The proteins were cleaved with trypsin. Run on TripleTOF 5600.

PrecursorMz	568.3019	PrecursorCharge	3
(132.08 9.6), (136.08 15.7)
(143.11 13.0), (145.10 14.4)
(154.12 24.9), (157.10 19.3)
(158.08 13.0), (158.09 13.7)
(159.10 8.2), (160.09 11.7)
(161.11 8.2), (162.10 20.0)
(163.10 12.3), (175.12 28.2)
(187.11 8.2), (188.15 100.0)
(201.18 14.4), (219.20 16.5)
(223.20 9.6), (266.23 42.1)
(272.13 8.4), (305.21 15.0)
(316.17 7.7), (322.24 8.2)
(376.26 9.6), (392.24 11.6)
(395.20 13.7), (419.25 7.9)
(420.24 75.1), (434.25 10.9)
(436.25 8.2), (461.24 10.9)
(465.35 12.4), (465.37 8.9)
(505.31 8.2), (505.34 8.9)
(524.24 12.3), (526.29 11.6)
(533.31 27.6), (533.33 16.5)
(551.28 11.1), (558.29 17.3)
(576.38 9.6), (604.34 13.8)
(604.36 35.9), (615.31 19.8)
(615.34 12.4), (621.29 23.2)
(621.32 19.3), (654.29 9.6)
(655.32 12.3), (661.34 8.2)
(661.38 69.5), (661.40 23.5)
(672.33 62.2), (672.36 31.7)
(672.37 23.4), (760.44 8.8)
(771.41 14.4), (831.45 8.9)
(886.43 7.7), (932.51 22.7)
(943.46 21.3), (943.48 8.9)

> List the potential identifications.
[iTRAQ8plex]-DLAGVGDVGGPSQAR (0.99)

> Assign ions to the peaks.
y1 = 175.12 | y4 = 461.24 | y5 = 558.29 | y6 = 615.31 | y7 = 672.33 | y8 = 771.41 | y9 = 886.43 | y10 = 943.46 | b1 = 420.24 | b2 = 533.33 | b3 = 604.36 | b4 = 661.38 | b5 = 760.44 | b7 = 932.51 | y1-NH3 = 158.09 | y7-NH3 = 655.32 | a1 = 392.24 | a2 = 505.34 | a3 = 576.38 | cleaved tag = 305.21